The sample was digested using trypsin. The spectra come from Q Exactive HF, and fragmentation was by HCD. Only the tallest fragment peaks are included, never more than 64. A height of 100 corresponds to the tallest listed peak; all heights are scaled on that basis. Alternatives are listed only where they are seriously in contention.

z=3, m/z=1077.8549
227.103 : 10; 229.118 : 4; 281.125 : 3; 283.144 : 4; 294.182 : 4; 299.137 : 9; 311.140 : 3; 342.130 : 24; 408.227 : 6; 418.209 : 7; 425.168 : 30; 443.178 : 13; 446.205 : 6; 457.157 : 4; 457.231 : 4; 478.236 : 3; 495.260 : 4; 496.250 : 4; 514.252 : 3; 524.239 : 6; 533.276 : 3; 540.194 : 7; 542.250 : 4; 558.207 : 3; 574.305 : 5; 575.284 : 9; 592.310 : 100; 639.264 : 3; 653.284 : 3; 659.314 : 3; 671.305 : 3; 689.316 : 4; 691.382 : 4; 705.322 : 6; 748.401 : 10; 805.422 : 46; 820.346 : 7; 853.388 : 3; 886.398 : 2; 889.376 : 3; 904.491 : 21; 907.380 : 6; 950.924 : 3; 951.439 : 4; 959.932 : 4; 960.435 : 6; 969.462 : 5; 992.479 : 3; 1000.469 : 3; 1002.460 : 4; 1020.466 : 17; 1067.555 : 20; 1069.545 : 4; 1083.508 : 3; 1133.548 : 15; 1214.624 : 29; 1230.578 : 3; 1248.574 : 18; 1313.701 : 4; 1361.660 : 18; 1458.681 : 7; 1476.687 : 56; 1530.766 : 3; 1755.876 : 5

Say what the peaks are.
y5 = 592.31; b14 = 1476.69; y8 = 805.42; y11 = 1214.62; int DPE = 342.13; y9 = 904.49; y10 = 1067.56; b13 = 1361.66; b12 = 1248.57; b10 = 1020.47; b11 = 1133.55; int PEDT = 443.18; y7 = 748.40; int PE = 227.10; y5-NH3 = 575.28; int PSN = 299.14; b14-H2O = 1458.68; b8 = 820.35; int PSNF = 446.21; y3 = 408.23; b7 = 705.32; b18++ 13C = 960.44; b9 = 907.38; y5-H2O = 574.31; y16 = 1755.88; y2 = 294.18; y4 = 495.26; y12 = 1313.70; b18++ = 959.93; y6 = 691.38; int FY-CO = 283.14; b10-H2O = 1002.46; int DPED = 457.16; int LD = 229.12; int LDLD = 457.23; int PEDTVF = 689.32; int PEDTV = 542.25; y4-NH3 = 478.24; b12-H2O = 1230.58; int PSN-H2O = 281.13; int FY = 311.14; b19-H2O++ = 1000.47; b9-H2O = 889.38; b5 = 533.28; b18-H2O++ = 950.92

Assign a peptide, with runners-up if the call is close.
KGEFAGDDSLLDLDPEDTVFYVGGVPSNFK, near certain

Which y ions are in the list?
y2, y3, y4, y5, y6, y7, y8, y9, y10, y11, y12 and y16.

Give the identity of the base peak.
The peak at m/z 592.310 is y5: the last 5 residues (PSNFK), charge 1+.